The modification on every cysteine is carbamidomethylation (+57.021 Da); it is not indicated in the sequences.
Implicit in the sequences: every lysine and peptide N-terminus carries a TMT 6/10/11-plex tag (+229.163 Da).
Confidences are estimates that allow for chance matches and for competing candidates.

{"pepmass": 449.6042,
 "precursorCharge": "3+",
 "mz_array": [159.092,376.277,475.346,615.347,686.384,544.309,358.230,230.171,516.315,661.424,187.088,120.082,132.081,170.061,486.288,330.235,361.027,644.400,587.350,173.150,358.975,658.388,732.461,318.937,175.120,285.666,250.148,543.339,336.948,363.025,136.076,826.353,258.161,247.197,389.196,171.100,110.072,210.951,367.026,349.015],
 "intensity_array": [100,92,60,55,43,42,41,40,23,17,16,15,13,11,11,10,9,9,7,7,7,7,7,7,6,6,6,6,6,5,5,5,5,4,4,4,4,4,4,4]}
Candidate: QWAAWVK
Assignment confidence: confident, 99%
Matched intensity: 76% | Cleavages seen: 6 of 6 | Residues whose order the peaks leave open: none
Ions assigned: 159.092: imm W, 230.171: whole tag, 330.235: a1, 358.230: b1, 376.277: y1, 475.346: y2, 516.315: a2, 544.309: b2, 587.350: a3, 615.347: b3, 644.400: y3-NH3, 658.388: a4, 661.424: y3, 686.384: b4, 732.461: y4

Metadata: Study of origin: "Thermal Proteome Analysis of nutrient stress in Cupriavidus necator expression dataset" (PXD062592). Species sampled: Cupriavidus necator H16. Recorded for this sample: strain: H16; material: cells. For digestion, trypsin was used. Analysis was carried out on Q Exactive. Where isotope peaks gave a fragment's charge, it was converted to its singly charged m/z.